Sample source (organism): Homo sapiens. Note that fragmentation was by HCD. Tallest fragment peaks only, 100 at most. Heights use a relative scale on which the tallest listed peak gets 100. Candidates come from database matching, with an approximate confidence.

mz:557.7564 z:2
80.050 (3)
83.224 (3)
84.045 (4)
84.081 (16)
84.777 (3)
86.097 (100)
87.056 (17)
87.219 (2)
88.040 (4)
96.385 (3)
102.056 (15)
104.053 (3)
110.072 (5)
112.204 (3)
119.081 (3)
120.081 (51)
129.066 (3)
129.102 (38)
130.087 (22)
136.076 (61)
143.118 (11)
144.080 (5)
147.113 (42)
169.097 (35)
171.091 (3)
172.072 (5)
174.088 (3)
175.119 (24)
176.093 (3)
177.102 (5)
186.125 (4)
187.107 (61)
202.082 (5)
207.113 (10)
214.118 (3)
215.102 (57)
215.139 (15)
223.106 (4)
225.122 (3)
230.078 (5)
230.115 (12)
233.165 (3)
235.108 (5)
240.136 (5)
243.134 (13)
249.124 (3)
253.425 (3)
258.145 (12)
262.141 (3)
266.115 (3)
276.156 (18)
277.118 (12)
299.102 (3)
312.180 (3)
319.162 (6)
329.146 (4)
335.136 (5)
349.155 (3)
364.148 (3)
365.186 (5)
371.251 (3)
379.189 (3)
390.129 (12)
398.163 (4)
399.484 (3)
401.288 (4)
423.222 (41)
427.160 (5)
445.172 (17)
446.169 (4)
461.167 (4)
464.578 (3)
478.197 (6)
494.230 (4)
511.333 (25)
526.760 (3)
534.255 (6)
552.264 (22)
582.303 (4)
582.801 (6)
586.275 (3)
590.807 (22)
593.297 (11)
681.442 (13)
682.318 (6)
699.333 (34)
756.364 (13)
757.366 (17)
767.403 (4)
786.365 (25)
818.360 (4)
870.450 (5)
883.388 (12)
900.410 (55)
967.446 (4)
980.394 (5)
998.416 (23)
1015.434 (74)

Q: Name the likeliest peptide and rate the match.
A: VDNSFEFEK - 99%

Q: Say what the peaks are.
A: [(1015.434, "y(8)"), (187.107, "a(2)"), (215.102, "b(2)"), (900.410, "y(7)"), (120.081, "imm F"), (147.113, "y(1)"), (423.222, "y(3)"), (129.102, "y(1)-H2O"), (699.333, "y(5)"), (786.365, "y(6)"), (998.416, "y(8)-NH3"), (552.264, "y(4)"), (130.087, "y(1)-NH3"), (276.156, "y(2)"), (87.056, "imm N"), (84.081, "imm K-NH3"), (102.056, "imm E"), (883.388, "y(7)-NH3"), (277.118, "int FE"), (258.145, "y(2)-H2O"), (207.113, "int SF-CO"), (534.255, "y(4)-H2O"), (202.082, "int NS"), (235.108, "int SF"), (230.078, "int DN"), (329.146, "b(3)"), (88.040, "imm D"), (84.045, "imm E-H2O"), (398.163, "b(4)-H2O"), (249.124, "int FE-CO"), (174.088, "int NS-CO"), (364.148, "int SFE")]

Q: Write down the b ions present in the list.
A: b2 and b3.

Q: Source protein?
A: Probable ribosome biogenesis protein RLP24 (RSL24D1, Q9UHA3), residues 65 to 73.